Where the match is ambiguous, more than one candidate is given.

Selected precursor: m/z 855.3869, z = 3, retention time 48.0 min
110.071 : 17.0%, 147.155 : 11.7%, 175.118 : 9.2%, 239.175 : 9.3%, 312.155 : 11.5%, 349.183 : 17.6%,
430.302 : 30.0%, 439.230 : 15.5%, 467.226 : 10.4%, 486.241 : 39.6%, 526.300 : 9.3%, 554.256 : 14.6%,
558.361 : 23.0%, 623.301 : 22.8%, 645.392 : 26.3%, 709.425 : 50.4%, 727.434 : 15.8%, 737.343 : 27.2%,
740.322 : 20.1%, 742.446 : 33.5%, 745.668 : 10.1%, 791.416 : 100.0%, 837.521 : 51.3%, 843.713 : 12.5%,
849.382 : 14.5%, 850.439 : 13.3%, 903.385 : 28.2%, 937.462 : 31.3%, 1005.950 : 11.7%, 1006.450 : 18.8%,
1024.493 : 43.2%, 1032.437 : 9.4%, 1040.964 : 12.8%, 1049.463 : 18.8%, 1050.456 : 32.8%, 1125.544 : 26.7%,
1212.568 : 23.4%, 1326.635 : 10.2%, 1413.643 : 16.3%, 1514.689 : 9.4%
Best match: LTDHSGEYFTSNSTSSLNHHSSR
Confidence in the match: very strong, 99%
Mods: none
Monoisotopic mass: 2563.1324 Da
Error: +2.5 ppm
Taxon: Saccharomyces cerevisiae
Neutral mass: 2563.139 Da
Order not fixed by the main ion series: L1-D3, G6-E7, S11-N12
Fragment annotation: 110.071 (H immonium), 175.118 (y1), 312.155 (y5^2), 349.183 (y3), 439.230 (a4), 467.226 (b4), 486.241 (y4), 554.256 (b5), 623.301 (y5), 737.343 (y6), 740.322 (b7), 745.668 (y20^3), 849.382 (precursor-18^3), 850.439 (y7), 903.385 (b8), 937.462 (y8), 1005.950 (y18^2), 1006.450 (y18^2 iso1), 1024.493 (y9), 1032.437 (b9-18), 1040.964 (y19-17^2), 1049.463 (y19^2), 1050.456 (b9), 1125.544 (y10), 1212.568 (y11), 1413.643 (y13), 1514.689 (y14)

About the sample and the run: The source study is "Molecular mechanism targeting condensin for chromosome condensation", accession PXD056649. The biological source of the sample is Saccharomyces cerevisiae. Sample details: material: recombinant full-length Sgo1 with condensin holo-complex; treatment: BS3 crosslinking; extract: gel band, GluC then trypsin digest. Proteolytic enzyme: trypsin. Acquired on Orbitrap Fusion Lumos.